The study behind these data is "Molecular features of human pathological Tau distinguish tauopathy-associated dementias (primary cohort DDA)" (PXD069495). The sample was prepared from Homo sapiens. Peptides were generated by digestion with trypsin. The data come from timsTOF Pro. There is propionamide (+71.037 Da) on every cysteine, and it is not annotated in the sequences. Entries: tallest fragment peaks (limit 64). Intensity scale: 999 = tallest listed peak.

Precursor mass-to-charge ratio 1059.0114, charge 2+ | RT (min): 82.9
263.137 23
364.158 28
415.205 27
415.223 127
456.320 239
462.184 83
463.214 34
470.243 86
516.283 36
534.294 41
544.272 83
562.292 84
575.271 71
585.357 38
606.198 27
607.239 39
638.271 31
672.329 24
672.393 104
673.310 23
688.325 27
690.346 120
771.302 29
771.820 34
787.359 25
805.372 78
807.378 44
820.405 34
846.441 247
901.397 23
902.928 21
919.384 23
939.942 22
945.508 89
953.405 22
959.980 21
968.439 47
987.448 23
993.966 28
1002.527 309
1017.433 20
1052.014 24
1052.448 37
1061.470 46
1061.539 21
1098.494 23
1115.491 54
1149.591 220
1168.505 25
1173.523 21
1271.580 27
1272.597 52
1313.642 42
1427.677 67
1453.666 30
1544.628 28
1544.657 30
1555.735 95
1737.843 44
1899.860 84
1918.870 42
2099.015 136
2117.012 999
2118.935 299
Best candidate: VVDTFQDYFGVCSEPVIK
P(correct): 99%
Next best: nothing close
Precursor mass error: -4.9 ppm | Explained intensity: 64% | Bond coverage: 12 of 17 | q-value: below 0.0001 | Organism: Homo sapiens | Precursor neutral mass: 2116.008 Da | Order not shown by the fragments: D3-T4, P15-K18
Labelled peaks: {"456.320": "y4", "585.357": "y5 +E", "672.393": "y6 +S", "846.441": "y7 +C", "945.508": "y8 +V", "1002.527": "y9 +G", "1149.591": "y10 +F", "1427.677": "y12 +DY", "1555.735": "y13 +Q", "1918.870": "y16 +DTF", "415.223": "b4", "562.292": "b5 +F", "690.346": "b6 +Q", "805.372": "b7 +D", "968.439": "b8 +Y", "1115.491": "b9 +F", "1271.580": "b11 +GV", "544.272": "b5-H2O", "672.329": "b6-H2O", "673.310": "b6-NH3", "787.359": "b7-H2O", "1098.494": "b9-NH3", "534.294": "a5", "2117.012": "prec"}